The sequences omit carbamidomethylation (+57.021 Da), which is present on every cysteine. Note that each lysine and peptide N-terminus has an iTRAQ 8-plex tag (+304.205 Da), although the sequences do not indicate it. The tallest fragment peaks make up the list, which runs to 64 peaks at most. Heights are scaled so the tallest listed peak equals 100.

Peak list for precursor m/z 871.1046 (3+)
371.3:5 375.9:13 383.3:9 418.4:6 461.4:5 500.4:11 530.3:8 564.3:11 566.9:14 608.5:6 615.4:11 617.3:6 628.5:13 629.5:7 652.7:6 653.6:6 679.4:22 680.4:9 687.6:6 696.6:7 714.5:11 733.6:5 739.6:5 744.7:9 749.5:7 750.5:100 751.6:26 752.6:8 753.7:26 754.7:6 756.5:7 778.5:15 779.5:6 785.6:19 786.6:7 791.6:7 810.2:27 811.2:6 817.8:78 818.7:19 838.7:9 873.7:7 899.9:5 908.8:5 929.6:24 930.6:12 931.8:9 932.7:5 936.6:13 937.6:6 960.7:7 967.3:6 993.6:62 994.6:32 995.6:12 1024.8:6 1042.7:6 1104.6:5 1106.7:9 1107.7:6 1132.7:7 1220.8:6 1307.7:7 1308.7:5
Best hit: RSSDPLGDTASNLGSAVDELM[Oxidation]R, very high, 99%
Modifications: oxidation on M21; Chemical formula: C99[13C]7H179N32[15N]O41S; Matched intensity: 57%; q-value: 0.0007; Stretches of unproven order: S2-D4, P5-L6, G7-D8, T9-A10, S15-A16, E19-R22
Fragment annotation:
  375.9 b4²⁺
  418.4 y3-NH3
  461.4 b1
  564.3 y4
  566.9 b8²⁺
  679.4 y5
  680.4 y5 13C
  696.6 b11²⁺
  744.7 b12-H2O²⁺
  750.5 b4
  751.6 b4 13C
  753.7 b12²⁺
  778.5 y6
  779.5 y6 13C
  810.2 b13²⁺
  838.7 b14²⁺
  936.6 y8
  937.6 y8 13C
  960.7 b6
  967.3 b17²⁺
  993.6 y9
  994.6 y9 13C
  1024.8 b18²⁺
  1106.7 y10
  1107.7 y10 13C
  1132.7 b8
  1220.8 y11
  1307.7 y12
  1308.7 y12 13C

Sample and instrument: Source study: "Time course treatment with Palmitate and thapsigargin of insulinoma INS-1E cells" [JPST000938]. Source species: Rattus rattus. Experimental condition: material: INS-1E insulinoma cells; strain: INS-1E. Proteins were proteolysed with trypsin. Fragment spectra were generated by CID and measured on LTQ Orbitrap Velos. Fragment masses are of low resolution, good to about 0.5 m/z.